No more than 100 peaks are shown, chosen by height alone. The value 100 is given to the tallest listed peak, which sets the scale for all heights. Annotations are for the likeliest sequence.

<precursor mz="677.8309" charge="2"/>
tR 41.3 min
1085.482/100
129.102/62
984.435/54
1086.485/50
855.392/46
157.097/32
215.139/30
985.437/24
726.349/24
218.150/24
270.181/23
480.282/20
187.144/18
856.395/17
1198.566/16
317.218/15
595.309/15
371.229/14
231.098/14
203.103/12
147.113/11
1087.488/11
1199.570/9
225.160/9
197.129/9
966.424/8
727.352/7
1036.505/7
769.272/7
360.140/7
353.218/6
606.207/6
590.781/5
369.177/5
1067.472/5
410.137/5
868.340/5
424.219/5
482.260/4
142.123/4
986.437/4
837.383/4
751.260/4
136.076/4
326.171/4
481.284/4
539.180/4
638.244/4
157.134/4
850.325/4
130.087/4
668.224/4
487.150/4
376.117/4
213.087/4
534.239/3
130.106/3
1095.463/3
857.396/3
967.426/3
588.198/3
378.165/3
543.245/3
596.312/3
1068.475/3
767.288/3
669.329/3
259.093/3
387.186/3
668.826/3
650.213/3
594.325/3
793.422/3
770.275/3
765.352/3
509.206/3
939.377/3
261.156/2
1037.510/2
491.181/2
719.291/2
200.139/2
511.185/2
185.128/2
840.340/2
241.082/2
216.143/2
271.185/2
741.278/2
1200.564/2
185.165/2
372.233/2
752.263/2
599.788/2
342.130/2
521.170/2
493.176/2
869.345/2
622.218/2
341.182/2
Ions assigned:
147.113: y1
218.150: y2
317.218: y3
480.282: y4
595.309: y5
726.349: y6
855.392: y7
984.435: y8
1085.482: y9
543.245: y9++
1198.566: y10
599.788: y10++
157.097: b2
270.181: b3
371.229: b4
130.087: y1-NH3
200.139: y2-H2O
837.383: y7-H2O
966.424: y8-H2O
1067.472: y9-H2O
534.239: y9-H2O++
590.781: y10-H2O++
353.218: b4-H2O
482.260: b5-H2O
129.102: a2
668.826: precursor-H2O++
187.144: internal IT-CO
197.129: internal IT-H2O
203.103: internal TE-CO
213.087: internal TE-H2O
215.139: internal IT
231.098: internal TE
241.082: internal EE-H2O
259.093: internal EE
342.130: internal TEE-H2O
360.140: internal TEE
376.117: internal EMD
378.165: internal DYV
410.137: internal MDY
491.181: internal TEEM
509.206: internal MDYV
539.180: internal EMDY
136.076: immonium Y
130.106: a2 13C
216.143: internal IT 13C
271.185: b3 13C
372.233: b4 13C
481.284: y4 13C
596.312: y5 13C
669.329: precursor-H2O++ 13C
727.352: y6 13C
856.395: y7 13C
857.396: y7 13C2
967.426: y8-H2O 13C
985.437: y8 13C
986.437: y8 13C2
1068.475: y9-H2O 13C
1086.485: y9 13C
1087.488: y9 13C2
1199.570: y10 13C
1200.564: y10 13C2
Shortlist:
1) GVITEEMDYVAK (99%)
Modified residues: none; Error: -1.0 ppm; Cleavages seen: 10 of 11; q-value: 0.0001; Protein: Phosphomethylpyrimidine synthase (thiC, Q55894); Taxon: Synechocystis sp.; Measured neutral mass: 1353.647 Da; Stretches of unproven order: G1-V2

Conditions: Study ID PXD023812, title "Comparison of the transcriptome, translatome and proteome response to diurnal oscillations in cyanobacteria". The sample material stems from Synechocystis sp. PCC 6803 substr. GT-I. The sample: strain: PCC 6803 substrain GT-I; material: cells; medium: BG-11; setting: turbidostat photobioreactor, artificial day-night light regime, 7% CO2. Digestion protease: trypsin. Acquisition: HCD on Q Exactive HF.